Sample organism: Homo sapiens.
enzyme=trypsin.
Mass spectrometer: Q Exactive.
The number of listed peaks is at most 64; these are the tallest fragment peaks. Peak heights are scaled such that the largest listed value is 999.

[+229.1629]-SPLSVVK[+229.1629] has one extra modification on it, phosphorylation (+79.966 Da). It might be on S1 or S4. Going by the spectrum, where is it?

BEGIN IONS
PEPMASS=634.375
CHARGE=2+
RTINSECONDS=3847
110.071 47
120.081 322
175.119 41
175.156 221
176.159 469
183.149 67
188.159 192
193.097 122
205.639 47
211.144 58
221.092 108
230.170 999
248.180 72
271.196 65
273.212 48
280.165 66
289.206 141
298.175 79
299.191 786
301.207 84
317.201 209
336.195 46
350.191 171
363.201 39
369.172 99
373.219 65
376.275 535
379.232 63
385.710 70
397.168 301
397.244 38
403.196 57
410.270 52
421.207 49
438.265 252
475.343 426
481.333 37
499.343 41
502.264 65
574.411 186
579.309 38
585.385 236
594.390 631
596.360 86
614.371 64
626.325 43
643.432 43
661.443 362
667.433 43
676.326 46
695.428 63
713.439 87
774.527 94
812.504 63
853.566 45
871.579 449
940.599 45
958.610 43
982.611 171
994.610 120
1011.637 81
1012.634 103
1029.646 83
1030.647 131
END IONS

The site is S1, and the peptide is written [+229.1629]-S[+79.9663]PLSVVK[+229.1629]. b1 at 397.168, y4 at 661.443 and y6 at 871.579 can be explained by S1 but not by S4.

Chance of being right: 99%
Labelled peaks:
376.275,y1
475.343,y2
574.411,y3
661.443,y4
774.527,y5
871.579,y6
397.168,b1
643.432,y4-H2O
853.566,y6-H2O
596.360,b4-H3PO4
676.326,b4-H2O
695.428,b5-H3PO4
369.172,a1
579.309,a3
585.385,p-H3PO4++
280.165,int. PLS-H2O
298.175,int. PLS
397.244,int. PLSV
230.170,intact tag